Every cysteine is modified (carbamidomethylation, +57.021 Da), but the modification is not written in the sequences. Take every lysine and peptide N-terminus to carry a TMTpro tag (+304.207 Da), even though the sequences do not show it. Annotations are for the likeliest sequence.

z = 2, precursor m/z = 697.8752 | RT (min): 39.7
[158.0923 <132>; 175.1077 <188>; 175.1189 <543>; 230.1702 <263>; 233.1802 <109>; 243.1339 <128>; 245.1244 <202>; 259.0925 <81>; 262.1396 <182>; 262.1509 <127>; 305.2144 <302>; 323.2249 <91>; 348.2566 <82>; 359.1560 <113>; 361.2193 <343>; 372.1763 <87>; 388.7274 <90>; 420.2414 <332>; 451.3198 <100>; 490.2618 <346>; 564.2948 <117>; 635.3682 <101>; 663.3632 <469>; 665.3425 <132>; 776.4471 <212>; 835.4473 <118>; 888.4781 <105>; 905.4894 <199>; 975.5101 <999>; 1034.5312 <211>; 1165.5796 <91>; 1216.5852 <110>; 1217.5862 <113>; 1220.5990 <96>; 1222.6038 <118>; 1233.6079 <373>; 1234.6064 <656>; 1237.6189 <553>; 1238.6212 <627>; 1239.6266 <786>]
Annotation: 158.0923 (y1-17), 175.1189 (y1), 243.1339 (int. LE), 245.1244 (y2-17), 259.0925 (int. EE), 262.1509 (y2), 305.2144 (whole tag), 361.2193 (y3), 372.1763 (int. LEE), 420.2414 (b1), 490.2618 (y4), 564.2948 (b3), 635.3682 (a4), 663.3632 (b4), 776.4471 (b5), 888.4781 (y8), 905.4894 (b6), 975.5101 (y9), 1034.5312 (b7)
Proposed sequence: DSGVLEEVSR
ID confidence: confident, 99%
Elemental formula: C52[13C]7H100N14[15N]2O22
Share of listed intensity explained: 50%
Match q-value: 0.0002
Taxon: Rattus norvegicus
Measured neutral mass: 1393.736 Da
Order not shown by the fragments: none

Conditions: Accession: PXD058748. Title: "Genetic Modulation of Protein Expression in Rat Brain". The sample material stems from Rattus norvegicus. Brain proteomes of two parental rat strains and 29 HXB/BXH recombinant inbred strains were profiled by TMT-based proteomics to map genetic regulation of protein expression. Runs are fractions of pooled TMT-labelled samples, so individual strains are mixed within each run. Conditions of this sample: material: whole brain. Proteins were proteolysed with trypsin. Mass spectrometer: Orbitrap Fusion. Fragmentation method: HCD.